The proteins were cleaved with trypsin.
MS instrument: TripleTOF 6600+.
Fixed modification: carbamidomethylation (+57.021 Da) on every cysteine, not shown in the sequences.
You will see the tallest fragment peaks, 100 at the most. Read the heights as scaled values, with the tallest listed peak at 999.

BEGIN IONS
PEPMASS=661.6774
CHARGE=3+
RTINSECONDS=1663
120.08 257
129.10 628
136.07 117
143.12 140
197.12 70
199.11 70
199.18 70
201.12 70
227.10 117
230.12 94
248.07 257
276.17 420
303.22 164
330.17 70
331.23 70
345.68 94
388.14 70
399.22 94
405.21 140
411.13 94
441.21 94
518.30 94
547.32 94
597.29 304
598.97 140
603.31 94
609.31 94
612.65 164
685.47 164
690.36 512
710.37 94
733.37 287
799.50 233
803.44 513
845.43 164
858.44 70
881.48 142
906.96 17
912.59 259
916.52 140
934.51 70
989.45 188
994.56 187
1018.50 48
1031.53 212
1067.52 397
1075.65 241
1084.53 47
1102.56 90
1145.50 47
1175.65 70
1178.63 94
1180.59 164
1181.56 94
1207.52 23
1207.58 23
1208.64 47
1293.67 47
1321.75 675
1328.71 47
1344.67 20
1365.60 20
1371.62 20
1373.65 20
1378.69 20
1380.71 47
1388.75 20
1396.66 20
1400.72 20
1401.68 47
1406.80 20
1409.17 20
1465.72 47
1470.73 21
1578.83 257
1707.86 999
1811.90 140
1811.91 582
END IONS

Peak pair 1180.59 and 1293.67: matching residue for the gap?
Subtraction gives 113.08, which matches the residue mass of leucine or isoleucine (L/I) (113.08).

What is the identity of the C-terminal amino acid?
Arginine, R.

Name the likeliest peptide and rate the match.
FKEISEAFDILSNADKR
Estimated confidence: 99%

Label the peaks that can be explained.
120.08 [imm. F], 276.17 [b2], 303.22 [y2], 345.68 [y6^2+], 388.14 [SNAD internal], 405.21 [b3], 518.30 [b4], 603.31 [y5], 612.65 [y16^3+], 690.36 [y6], 733.37 [y13^2+], 803.44 [y7], 845.43 [y15-H2O^2+], 916.52 [y8], 1031.53 [y9], 1067.52 [b9], 1178.63 [y10], 1180.59 [b10], 1293.67 [b11], 1378.69 [y12], 1380.71 [b12], 1465.72 [y13], 1578.83 [y14], 1707.86 [y15]
Likely also present: SCYLNAALVALK, 2+, precursor 661.86. Ions: 248.07 [b2], 411.13 [b3], 685.47 [y7], 799.50 [y8], 912.59 [y9], 1075.65 [y10]